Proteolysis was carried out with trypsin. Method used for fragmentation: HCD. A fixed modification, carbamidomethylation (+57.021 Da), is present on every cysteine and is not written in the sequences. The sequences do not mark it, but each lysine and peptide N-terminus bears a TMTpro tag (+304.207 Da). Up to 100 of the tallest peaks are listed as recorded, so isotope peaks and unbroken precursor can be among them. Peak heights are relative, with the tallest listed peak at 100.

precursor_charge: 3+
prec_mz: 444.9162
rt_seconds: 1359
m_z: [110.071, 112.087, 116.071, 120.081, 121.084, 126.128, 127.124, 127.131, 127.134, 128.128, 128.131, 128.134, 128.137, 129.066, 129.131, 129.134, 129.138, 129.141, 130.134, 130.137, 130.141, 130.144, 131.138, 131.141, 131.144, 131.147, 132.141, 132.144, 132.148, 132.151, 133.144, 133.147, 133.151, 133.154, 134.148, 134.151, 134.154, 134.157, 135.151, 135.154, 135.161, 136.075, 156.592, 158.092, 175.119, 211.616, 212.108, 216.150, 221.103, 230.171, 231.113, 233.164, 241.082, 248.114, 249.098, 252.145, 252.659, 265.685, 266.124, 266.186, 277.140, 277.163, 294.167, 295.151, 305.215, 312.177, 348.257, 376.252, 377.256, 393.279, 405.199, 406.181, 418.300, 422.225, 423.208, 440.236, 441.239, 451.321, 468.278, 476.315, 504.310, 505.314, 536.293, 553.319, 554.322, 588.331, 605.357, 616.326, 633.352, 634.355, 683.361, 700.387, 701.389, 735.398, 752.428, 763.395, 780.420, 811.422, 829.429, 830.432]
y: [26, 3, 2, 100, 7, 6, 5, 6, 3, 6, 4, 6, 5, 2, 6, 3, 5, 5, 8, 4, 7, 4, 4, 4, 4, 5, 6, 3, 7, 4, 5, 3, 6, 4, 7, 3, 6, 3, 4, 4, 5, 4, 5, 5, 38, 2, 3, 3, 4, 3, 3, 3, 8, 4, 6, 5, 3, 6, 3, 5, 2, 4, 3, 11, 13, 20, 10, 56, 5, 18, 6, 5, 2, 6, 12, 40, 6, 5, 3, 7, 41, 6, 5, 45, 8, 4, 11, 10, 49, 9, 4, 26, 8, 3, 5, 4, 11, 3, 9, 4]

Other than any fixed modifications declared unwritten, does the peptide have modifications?
No.

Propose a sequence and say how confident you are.
1. AQEFLQHR (prob. 0.99)

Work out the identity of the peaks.
175.119: y1, 312.177: y2, 156.592: y2^2, 440.236: y3, 553.319: y4, 277.163: y4^2, 700.387: y5, 829.429: y6, 376.252: b1, 504.310: b2, 633.352: b3, 780.420: b4, 158.092: y1-17, 294.167: y2-18, 295.151: y2-17, 422.225: y3-18, 423.208: y3-17, 212.108: y3-17^2, 536.293: y4-17, 683.361: y5-17, 811.422: y6-18, 616.326: b3-17, 763.395: b4-17, 348.257: a1, 476.315: a2, 605.357: a3, 752.428: a4, 266.124: internal-QH, 110.071: immonium H, 112.087: immonium R-17, 120.081: immonium F, 305.215: intact tag, 126.128: tag reporter, 127.124: tag reporter, 127.131: tag reporter, 127.134: tag reporter, 128.128: tag reporter, 128.131: tag reporter, 128.134: tag reporter, 128.137: tag reporter, 129.131: tag reporter, 129.134: tag reporter, 129.138: tag reporter, 129.141: tag reporter, 130.134: tag reporter, 130.137: tag reporter, 130.141: tag reporter, 130.144: tag reporter, 131.138: tag reporter, 131.141: tag reporter, 131.144: tag reporter, 131.147: tag reporter, 132.141: tag reporter, 132.144: tag reporter, 132.148: tag reporter, 132.151: tag reporter, 133.144: tag reporter, 133.147: tag reporter, 133.151: tag reporter, 133.154: tag reporter, 134.148: tag reporter, 134.151: tag reporter, 134.154: tag reporter, 134.157: tag reporter, 135.151: tag reporter, 135.154: tag reporter, 135.161: tag reporter, 121.084: immonium F M+1, 377.256: b1 M+1, 441.239: y3 M+1, 505.314: b2 M+1, 554.322: y4 M+1, 634.355: b3 M+1, 701.389: y5 M+1, 830.432: y6 M+1

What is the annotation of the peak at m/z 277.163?
The signal at m/z 277.163 is annotated y4^2: the last 4 residues (LQHR), charge 2+.

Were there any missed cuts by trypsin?
Missed cleavages: none.